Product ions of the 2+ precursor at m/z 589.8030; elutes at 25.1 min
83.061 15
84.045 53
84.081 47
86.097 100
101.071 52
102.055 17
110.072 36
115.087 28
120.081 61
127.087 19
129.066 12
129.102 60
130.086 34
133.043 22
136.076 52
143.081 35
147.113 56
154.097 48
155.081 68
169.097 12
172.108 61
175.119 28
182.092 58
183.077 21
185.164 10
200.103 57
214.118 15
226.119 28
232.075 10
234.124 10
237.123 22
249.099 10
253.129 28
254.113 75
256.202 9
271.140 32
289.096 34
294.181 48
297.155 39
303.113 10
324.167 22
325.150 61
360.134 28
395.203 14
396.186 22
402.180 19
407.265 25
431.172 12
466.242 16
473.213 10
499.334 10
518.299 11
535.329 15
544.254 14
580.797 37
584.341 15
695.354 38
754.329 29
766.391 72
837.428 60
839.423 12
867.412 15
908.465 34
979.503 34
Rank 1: QAAAAAC[+57.0215]QLFK, 0.99
Theoretical neutral mass: 1177.5914 Da
Precursor error: +0.1 ppm
Share of listed intensity explained: 76%
Order not shown by the fragments: Q1-A2
Assigned peaks: y1 = 147.113; y2 = 294.181; y3 = 407.265; y4 = 535.329; y5 = 695.354; y6 = 766.391; y7 = 837.428; y8 = 908.465; y9 = 979.503; b2 = 200.103; b3 = 271.140; y1-H2O = 129.102; y1-NH3 = 130.086; y4-NH3 = 518.299; b2-H2O = 182.092; b2-NH3 = 183.077; b3-H2O = 253.129; b3-NH3 = 254.113; b4-H2O = 324.167; b4-NH3 = 325.150; b5-H2O = 395.203; b5-NH3 = 396.186; b6-H2O = 466.242; b8-H2O = 754.329; b9-H2O = 867.412; a1 = 101.071; a2 = 172.108; parent-H2O^2 = 580.797; int AA-CO = 115.087; int AA = 143.081; int AAA = 214.118; int AC[+57.0215] = 232.075; int C[+57.0215]Q = 289.096; int AAC[+57.0215] = 303.113; int AC[+57.0215]Q = 360.134; int C[+57.0215]QL = 402.180; int AAC[+57.0215]Q = 431.172; imm Q-NH3 = 84.045; imm K-NH3 = 84.081; imm L/I = 86.097; imm F = 120.081; imm C(cam) = 133.043

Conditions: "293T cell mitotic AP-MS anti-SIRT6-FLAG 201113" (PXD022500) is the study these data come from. The biological source of the sample is Homo sapiens. Sample details: strain: HEK293T; material: cells; treatment: paclitaxel (mitotic arrest); time: mitosis; medium: DMEM with 10% fetal bovine serum; extract: anti-FLAG immunoprecipitation, in-gel digest. Peptides were generated by digestion with trypsin. MS/MS on Q Exactive HF, fragmentation by HCD.